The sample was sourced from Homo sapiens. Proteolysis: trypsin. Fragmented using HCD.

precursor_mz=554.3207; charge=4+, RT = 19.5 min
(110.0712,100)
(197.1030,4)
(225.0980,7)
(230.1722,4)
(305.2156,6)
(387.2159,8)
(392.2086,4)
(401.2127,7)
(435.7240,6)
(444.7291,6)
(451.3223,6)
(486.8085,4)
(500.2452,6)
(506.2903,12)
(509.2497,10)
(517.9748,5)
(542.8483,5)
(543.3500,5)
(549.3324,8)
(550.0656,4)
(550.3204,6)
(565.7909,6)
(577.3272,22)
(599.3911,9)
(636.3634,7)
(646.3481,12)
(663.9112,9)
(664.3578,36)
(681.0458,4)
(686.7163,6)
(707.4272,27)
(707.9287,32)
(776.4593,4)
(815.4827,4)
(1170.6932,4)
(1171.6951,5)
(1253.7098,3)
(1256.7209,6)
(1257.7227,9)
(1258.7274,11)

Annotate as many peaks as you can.
451.3223 y1+ +K[TMTpro], 542.8483 y6++, 599.3911 y7++ +L, 663.9112 y8++ +E, 707.4272 y9++ +S, 506.2903 b3+ +[TMTpro]-SGG, 577.3272 b4+ +A, 664.3578 b5+ +S, 401.2127 b6++ +H, 444.7291 b7++ +S, 509.2497 b8++ +E, 565.7909 b9++ +L, 646.3481 b5-H2O+, 392.2086 b6-H2O++, 435.7240 b7-H2O++, 500.2452 b8-H2O++, 549.3324 a4+, 636.3634 a5+, 550.0656 precursor-NH3++++, 197.1030 internal SH-CO, 225.0980 internal SH, 110.0712 H immonium, 305.2156 whole tag, 543.3500 y6++ isotope, 550.3204 precursor-NH3++++ isotope, 707.9287 y9++ isotope

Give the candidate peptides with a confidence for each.
[TMTpro]-SGGASHSELIHNLRK[TMTpro]
Confidence: very high